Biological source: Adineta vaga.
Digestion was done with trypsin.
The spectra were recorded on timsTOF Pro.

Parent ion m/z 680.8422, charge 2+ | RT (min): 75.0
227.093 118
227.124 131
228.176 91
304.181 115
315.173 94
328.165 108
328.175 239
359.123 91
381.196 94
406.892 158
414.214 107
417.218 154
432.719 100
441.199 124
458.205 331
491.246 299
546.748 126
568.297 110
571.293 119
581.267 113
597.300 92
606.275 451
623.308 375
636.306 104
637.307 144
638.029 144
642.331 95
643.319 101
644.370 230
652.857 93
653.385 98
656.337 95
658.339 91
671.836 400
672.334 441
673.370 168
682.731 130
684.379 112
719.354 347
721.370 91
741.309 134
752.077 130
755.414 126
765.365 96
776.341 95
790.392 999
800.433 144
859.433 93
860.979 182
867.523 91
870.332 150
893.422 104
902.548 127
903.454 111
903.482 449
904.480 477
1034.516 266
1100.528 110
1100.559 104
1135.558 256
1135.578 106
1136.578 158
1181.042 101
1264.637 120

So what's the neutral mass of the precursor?
The value is 1359.670 Da, the product of (m/z − 1.00728) and 2.

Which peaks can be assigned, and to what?
* 491.246 = y4
* 606.275 = y5
* 719.354 = y6
* 790.392 = y7
* 903.482 = y8
* 1034.516 = y9
* 1135.558 = y10
* 568.297 = y10^2+
* 458.205 = b4
* 571.293 = b5
* 642.331 = b6
* 755.414 = b7
* 623.308 = y11-H2O^2+
* 671.836 = p-H2O^2+
* 672.334 = p-NH3^2+
* 359.123 = int. DQD
* 417.218 = int. TMIA
* 904.480 = y8 M+1

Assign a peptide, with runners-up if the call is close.
PQTMIAIDQDTK, firm

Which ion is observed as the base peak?
The identity of the m/z 790.392 peak is y7: the last 7 residues (AIDQDTK), charge 1+.